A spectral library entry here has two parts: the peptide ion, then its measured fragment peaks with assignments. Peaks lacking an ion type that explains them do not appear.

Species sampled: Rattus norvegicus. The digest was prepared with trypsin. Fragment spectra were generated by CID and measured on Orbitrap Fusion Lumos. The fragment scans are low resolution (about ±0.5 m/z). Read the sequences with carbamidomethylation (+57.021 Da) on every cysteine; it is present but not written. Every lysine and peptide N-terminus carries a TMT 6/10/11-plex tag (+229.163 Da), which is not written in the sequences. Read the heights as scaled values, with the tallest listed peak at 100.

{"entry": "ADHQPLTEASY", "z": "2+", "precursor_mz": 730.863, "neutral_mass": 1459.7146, "productMz": [269.1, 416.2, 446.3, 469.3, 487.8, 553.3, 561.4, 570.2, 587.8, 596.8, 640.4, 653.3, 681.4, 721.9, 762.3, 780.4, 781.4, 890.4, 891.5, 892.6, 908.4, 974.6, 992.5, 1045.5, 1121.6, 1192.6], "abundance": [2, 7, 13, 2, 19, 17, 52, 6, 13, 100, 65, 3, 89, 34, 4, 46, 3, 2, 26, 1, 5, 5, 11, 4, 4, 2], "assignment": ["y2", "b2", "b6++", "y4", "b7-H2O++", "b3", "b8++", "y5", "b9-H2O++", "b9++", "b10++", "a4", "b4", "p-H2O++", "y7-H2O", "y7", "y7 iso1", "y8-H2O", "b6", "b6 iso1", "y8", "b7-H2O", "b7", "y9", "b8", "b9"]}
Posterior probability: 0.99

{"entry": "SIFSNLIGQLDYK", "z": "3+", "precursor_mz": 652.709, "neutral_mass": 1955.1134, "productMz": [376.2, 446.1, 476.6, 502.9, 531.5, 533.4, 539.3, 540.2, 577.4, 595.3, 709.4, 767.4, 778.4, 790.9, 891.5, 952.6, 1004.6, 1005.6, 1189.7], "abundance": [100, 36, 26, 99, 26, 12, 79, 28, 17, 32, 24, 26, 19, 50, 46, 22, 50, 15, 13], "assignment": ["y1", "b6++", "y6++", "b7++", "b8++", "y7++", "y2", "y2 iso1", "b3", "b9++", "b11++", "y4", "b5", "b12++", "b6", "y6", "b7", "b7 iso1", "b9"]}
Posterior probability: 0.99

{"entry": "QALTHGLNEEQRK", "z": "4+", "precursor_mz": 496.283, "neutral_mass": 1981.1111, "productMz": [330.8, 390.9, 419.4, 429.3, 447.4, 491.9, 516.7, 532.9, 542.4, 573.5, 597.5, 602.1, 643.3, 644.3, 670.6, 721.0, 837.5], "abundance": [36, 11, 11, 9, 43, 9, 9, 7, 21, 13, 11, 100, 25, 5, 25, 7, 3], "assignment": ["y3++", "b5++", "b6++", "b2", "y9+++", "p-H2O++++", "y6++", "b8++", "b3", "y7++", "b9++", "y8++", "b4", "b4 iso1", "y9++", "y10++", "b6"]}
Posterior probability: 0.99